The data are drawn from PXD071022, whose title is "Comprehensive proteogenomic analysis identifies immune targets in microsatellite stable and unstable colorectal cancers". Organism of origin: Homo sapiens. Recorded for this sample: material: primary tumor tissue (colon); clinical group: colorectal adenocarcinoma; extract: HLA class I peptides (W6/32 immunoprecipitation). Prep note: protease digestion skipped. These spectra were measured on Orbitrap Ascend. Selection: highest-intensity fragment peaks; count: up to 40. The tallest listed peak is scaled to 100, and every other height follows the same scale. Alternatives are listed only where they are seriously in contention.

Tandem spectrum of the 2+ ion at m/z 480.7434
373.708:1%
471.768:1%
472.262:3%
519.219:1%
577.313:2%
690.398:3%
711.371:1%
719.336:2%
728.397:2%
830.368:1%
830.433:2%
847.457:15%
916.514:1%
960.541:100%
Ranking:
1) LQTVHAEY, fairly confident
Mods: none
Formula: C43H65N11O14
Monoisotopic mass: 959.4712 Da
Precursor error: +1.0 ppm
Bonds covered: 2 of 7
Protein: KH homology domain-containing protein 4 (KHDC4, Q7Z7F0)
Organism: Homo sapiens
Neutral mass: 959.472 Da
Stretches of unproven order: L1-Q2, T3-V4, H5-Y8
Fragment annotation: 719.336 -> y6+; 519.219 -> y4+; 830.368 -> y7-NH3+